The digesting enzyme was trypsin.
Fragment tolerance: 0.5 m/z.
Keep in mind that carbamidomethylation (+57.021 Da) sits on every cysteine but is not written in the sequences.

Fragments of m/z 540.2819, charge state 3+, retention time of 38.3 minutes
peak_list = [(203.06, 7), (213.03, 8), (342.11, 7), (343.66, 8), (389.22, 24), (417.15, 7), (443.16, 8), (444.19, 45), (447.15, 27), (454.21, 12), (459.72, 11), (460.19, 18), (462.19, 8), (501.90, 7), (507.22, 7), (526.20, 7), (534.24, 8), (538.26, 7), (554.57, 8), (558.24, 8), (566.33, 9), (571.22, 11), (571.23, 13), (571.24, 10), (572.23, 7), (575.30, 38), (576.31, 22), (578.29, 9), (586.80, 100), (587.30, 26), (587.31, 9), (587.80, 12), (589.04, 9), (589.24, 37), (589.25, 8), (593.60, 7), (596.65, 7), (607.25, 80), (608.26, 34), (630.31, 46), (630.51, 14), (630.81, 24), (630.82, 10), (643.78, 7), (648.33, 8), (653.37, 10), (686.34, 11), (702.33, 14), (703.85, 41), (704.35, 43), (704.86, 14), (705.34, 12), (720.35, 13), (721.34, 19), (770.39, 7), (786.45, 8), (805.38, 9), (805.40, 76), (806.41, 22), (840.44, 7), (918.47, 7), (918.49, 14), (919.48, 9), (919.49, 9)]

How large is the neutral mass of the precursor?
With 1.00728 as the proton mass, (m/z − 1.00728) × 3 = 1617.824 Da.

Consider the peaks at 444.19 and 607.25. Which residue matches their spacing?
A residue mass of 163.06, that of tyrosine (Y), matches the observed gap of 163.06.

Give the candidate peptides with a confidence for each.
DPFSPLNKLYGPDR (confidence 0.99)

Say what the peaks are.
213.03 -> b2 | 342.11 -> b3-H2O | 444.19 -> y4 | 447.15 -> b4 | 526.20 -> b5-H2O | 538.26 -> y9++ | 586.80 -> y10++ | 589.25 -> y5-H2O | 607.25 -> y5 | 608.26 -> y5 13C | 630.31 -> y11++ | 702.33 -> y6-H2O | 704.35 -> y12++ | 720.35 -> y6

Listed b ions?
b2 and b4.